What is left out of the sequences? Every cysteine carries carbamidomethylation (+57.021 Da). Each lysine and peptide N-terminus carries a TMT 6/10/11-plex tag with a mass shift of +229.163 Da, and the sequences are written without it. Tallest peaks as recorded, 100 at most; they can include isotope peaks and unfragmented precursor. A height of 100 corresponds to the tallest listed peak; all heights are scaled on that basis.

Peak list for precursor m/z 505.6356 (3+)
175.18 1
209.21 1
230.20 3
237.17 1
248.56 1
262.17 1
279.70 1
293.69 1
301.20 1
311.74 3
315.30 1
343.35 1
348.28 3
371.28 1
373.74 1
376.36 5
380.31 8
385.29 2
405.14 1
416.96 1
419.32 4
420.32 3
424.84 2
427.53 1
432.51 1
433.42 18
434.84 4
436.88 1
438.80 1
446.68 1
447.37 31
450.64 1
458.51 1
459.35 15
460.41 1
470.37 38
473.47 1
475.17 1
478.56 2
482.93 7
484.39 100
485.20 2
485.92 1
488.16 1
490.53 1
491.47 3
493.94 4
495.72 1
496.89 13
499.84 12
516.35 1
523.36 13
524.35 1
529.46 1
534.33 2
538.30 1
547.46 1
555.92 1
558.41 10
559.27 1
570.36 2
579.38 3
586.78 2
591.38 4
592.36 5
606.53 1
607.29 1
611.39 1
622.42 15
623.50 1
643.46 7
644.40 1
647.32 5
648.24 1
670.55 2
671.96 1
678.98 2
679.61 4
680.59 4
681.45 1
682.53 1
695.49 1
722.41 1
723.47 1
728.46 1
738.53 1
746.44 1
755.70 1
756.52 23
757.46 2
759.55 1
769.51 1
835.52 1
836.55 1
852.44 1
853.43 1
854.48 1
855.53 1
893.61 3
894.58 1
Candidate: LWNLHVM(+15.99)K, confident, 99%
Mods: oxidation on M7
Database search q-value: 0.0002
Measured neutral mass: 1513.885 Da
Residues whose order the peaks leave open: none
Peaks accounted for: y1 at 376.36, y2 at 523.36, y3 at 622.42, y3 2+ at 311.74, y4 2+ at 380.31, y6 2+ at 493.94, y7 2+ at 586.78, b3 at 643.46, b4 at 756.52, b5 at 893.61, b5 2+ at 447.37, b6 2+ at 496.89, b7 2+ at 570.36, p-H2O 3+ at 499.84, y2 isotope at 524.35, y3 isotope at 623.50, b3 isotope at 644.40, b4 isotope at 757.46, b5 isotope at 894.58

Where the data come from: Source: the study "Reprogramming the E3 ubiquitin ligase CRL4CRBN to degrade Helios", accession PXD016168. Organism: Homo sapiens. Sample details: run type: fraction series; strain: Jurkat; material: cells; health: T-cell acute lymphoblastic leukemia cell line; time: 4 hours; tmt channels: vehicle (DMSO) x3, ALV1 1 µM, ALV2 1 µM; fraction: 18. Peptides were generated by digestion with trypsin. Spectra were recorded on Orbitrap Fusion Lumos using CID fragmentation. MS2 resolution: low (0.5 m/z tolerance).